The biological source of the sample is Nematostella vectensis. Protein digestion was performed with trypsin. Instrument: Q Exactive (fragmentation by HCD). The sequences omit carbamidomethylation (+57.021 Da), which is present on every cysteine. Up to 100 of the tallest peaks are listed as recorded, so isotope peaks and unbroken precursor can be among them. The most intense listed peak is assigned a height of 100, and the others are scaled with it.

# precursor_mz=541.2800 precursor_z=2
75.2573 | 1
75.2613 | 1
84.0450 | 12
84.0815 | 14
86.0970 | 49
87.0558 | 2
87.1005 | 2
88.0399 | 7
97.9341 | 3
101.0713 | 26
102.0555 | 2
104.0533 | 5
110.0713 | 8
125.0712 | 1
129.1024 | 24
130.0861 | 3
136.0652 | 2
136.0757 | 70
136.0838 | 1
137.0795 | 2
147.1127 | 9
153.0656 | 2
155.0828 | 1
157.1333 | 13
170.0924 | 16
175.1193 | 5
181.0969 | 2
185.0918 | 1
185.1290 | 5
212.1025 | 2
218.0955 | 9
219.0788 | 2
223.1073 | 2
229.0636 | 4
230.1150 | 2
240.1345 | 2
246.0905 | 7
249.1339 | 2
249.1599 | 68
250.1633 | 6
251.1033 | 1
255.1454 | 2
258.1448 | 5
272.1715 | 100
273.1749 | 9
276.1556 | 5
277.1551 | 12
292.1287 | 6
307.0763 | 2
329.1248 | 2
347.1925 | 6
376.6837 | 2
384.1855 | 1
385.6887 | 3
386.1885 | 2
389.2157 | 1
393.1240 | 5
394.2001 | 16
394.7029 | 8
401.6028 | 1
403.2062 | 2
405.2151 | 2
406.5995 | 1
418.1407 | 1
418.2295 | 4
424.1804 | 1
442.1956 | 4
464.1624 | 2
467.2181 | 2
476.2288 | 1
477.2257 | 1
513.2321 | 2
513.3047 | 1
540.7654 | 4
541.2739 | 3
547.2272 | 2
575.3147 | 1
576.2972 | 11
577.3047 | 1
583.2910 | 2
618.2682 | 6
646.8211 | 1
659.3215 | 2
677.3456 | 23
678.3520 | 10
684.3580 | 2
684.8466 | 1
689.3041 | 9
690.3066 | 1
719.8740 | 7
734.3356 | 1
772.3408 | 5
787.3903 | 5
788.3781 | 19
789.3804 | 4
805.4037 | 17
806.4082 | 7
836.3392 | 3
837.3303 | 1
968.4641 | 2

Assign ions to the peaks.
y1 at 147.1127, y2 at 276.1556, y3 at 347.1925, y4 at 418.2295, y6 at 576.2972, y7 at 677.3456, y8 at 805.4037, y8++ at 403.2062, y9 at 968.4641, b2 at 277.1551, b3 at 405.2151, y1-H2O at 129.1024, y1-NH3 at 130.0861, y2-H2O at 258.1448, y8-H2O at 787.3903, y8-H2O++ at 394.2001, y9-NH3++ at 476.2288, a2 at 249.1599, internal QT-H2O at 212.1025, internal QT at 230.1150, internal YQ at 292.1287, Imm-E-H2O at 84.0450, Imm-K-NH3 at 84.0815, Imm-L/I at 86.0970, Imm-Q at 101.0713, Imm-E at 102.0555, Imm-Y at 136.0757, Imm-L/I isotope at 87.1005, Imm-Y isotope at 137.0795, a2 isotope at 250.1633, y8-H2O++ isotope at 394.7029, y6 isotope at 577.3047, y7 isotope at 678.3520, y8 isotope at 806.4082

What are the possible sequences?
- LYQTGTAAEK (99%)

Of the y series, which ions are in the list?
y1, y2, y3, y4, y6, y7, y8 and y9.

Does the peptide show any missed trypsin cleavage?
Missed sites: 0.